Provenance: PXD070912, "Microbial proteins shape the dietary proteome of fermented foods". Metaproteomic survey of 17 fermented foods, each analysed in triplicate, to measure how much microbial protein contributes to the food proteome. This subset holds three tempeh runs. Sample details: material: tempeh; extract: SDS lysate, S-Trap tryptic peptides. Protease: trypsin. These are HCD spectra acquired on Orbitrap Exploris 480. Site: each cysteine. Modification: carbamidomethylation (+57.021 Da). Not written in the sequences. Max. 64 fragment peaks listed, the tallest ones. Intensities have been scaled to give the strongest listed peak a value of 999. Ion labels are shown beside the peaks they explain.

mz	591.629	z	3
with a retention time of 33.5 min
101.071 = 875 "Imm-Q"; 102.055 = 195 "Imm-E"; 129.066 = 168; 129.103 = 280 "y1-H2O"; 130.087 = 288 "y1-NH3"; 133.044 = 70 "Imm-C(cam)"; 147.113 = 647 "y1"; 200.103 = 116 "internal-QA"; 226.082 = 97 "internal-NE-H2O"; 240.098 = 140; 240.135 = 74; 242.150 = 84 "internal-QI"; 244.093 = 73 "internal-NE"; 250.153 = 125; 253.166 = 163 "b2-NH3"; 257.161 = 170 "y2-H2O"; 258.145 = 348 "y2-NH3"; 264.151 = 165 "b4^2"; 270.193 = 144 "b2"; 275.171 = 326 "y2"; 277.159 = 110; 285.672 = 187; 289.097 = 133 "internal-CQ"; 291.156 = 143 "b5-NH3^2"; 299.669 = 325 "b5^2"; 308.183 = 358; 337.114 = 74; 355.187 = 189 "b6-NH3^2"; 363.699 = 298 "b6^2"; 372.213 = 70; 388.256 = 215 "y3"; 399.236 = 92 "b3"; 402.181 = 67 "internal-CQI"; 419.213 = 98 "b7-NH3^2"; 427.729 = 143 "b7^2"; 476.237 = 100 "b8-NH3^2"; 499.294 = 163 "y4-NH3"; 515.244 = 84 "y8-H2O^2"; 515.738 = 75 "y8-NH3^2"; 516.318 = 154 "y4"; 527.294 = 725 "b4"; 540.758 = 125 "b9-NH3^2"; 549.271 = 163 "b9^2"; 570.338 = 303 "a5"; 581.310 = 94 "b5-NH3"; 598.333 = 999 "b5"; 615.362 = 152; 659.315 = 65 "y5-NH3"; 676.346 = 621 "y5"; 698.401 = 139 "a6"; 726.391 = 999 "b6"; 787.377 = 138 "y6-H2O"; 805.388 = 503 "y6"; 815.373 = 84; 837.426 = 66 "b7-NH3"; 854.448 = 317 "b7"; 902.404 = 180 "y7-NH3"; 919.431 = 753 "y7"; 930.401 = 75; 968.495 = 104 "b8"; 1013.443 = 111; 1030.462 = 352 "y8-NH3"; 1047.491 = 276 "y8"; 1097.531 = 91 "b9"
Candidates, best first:
  LREQAQQNECQIQK | 0.99
PTMs: only the fixed ones
Calculated mass: 1771.8635 Da
Matched intensity: 89%
Cleavages seen: 12 of 13
Measured neutral mass: 1771.865 Da
Order not shown by the fragments: L1-R2